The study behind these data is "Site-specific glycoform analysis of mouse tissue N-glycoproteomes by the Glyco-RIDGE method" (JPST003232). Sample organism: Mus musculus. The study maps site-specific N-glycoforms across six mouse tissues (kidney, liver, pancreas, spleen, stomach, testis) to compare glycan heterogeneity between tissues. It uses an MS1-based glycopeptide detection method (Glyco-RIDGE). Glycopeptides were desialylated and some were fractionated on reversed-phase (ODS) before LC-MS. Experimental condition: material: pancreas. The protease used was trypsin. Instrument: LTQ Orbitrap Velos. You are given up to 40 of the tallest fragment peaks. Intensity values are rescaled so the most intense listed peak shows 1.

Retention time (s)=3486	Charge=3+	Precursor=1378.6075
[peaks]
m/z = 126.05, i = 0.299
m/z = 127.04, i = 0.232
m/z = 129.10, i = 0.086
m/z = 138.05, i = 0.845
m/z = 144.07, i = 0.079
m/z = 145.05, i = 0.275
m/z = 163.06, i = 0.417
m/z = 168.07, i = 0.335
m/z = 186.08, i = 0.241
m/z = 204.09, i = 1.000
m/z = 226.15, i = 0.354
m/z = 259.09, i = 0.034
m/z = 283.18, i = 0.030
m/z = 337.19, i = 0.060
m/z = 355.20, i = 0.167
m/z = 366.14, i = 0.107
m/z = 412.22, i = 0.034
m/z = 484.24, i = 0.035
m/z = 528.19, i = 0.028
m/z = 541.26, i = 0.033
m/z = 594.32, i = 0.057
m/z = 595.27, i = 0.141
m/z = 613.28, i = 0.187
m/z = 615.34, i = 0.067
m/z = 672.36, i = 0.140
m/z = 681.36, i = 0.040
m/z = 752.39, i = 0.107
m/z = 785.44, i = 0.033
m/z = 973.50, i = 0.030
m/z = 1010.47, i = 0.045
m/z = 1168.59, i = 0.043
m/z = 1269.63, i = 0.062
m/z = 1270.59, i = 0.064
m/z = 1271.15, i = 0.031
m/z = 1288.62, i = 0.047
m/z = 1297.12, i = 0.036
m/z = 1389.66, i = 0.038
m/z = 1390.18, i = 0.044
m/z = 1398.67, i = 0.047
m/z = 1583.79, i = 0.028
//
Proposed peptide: EEPKEPAASAPEAQAN(HexNAc2Hex7)STLGPKEEL
Match probability: 0.90
Modified residues: an N-glycan of composition HexNAc2Hex7 on N16 | Chemical formula: C168H273N31O88 | Protein match: Protein disulfide-isomerase A2 (Pdia2, D3Z6P0) | Residues: 503-527 | Species: Mus musculus | Precursor neutral mass: 4132.801 Da | Residues the ladder does not order: P3-K4, P6-A10, P11-T18, P21-L25
Peak labels:
- HexNAc, 204.09
- HexNAc fragment, 138.05
- internal-PK, 226.15
- HexNAc-2H2O, 168.07
- HexNAc-H2O, 186.08
- b5, 613.28
- internal-EPK, 355.20
- b5-H2O, 595.27
- y6, 672.36
- HexHexNAc, 366.14
- HexNAc fragment, 144.07
- y5, 615.34
- y12-NH3, 1269.63
- internal-EPK-H2O, 337.19
- internal-PKEPAA, 594.32
- Y1²⁺, 1398.67
- b10, 1010.47
- Y0²⁺, 1297.12
- b4, 484.24
- b2, 259.09
- internal-GPKE, 412.22
- y7, 785.44
- internal-GPK, 283.18
- Hex2HexNAc, 528.19
- y15, 1583.79